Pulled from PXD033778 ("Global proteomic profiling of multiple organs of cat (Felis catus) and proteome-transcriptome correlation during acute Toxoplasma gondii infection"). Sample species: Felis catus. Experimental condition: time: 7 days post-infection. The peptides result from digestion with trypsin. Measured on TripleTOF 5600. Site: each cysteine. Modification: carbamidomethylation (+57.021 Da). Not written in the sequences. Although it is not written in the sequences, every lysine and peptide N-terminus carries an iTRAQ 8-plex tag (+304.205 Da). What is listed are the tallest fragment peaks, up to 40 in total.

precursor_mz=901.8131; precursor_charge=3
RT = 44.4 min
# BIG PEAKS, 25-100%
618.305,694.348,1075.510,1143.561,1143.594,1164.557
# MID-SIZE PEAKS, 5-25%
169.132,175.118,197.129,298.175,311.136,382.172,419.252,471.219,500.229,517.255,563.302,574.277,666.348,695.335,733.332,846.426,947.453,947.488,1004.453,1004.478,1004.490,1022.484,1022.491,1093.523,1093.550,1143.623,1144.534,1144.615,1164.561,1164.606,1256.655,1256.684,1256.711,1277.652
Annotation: [(175.118, "y1 +R"), (517.255, "y4 +PMN"), (618.305, "y5 +T"), (733.332, "y6 +D"), (846.426, "y7 +L"), (947.453, "y8 +T"), (1143.594, "y10 +PV"), (1256.655, "y11 +L"), (419.252, "b1 +N"), (563.302, "b3 +SG"), (694.348, "b4 +M"), (1022.491, "b8"), (1093.523, "b9 +A"), (1164.561, "b10 +A"), (1277.652, "b11 +I"), (500.229, "y4-NH3"), (1004.478, "b8-H2O"), (1075.510, "b9-H2O"), (169.132, "internal-PV-CO"), (197.129, "internal-PV"), (298.175, "internal-PVT"), (471.219, "internal-PSGSAA")]
Top hit: NSGMPSGSAAIAVLPVTLDTPMNR
Confidence in the match: 99%
Molecular formula: C108[13C]7H195N32[15N]O37S2; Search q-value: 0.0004; Protein: Dihydropteridine reductase (QDPR, A0ABI7Z0V0); Position in protein: 166-189; Taxon: Felis catus; Precursor neutral mass: 2702.417 Da